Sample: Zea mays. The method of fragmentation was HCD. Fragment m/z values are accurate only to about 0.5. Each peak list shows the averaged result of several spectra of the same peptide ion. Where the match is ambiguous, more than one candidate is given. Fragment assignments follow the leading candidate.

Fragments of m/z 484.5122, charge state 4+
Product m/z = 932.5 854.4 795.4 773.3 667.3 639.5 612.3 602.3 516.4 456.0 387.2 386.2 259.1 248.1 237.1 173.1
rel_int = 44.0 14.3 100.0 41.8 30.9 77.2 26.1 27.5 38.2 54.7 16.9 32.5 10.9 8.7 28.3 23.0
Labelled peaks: b2 173.1, y3 386.2, y9 2+ 516.4, y11 2+ 639.5, b7 773.3, y7 795.4, y8 932.5
Possible sequences:
* DGIKFPDMVHALKPNPR - fairly confident, 90%
Molecular formula: C87H139N25O23S
Monoisotopic mass: 1934.0196 Da
Matched intensity: 62%
Bond coverage: 7 of 16
Residues the ladder does not order: D1-G2, I3-P6, A11-P14, N15-R17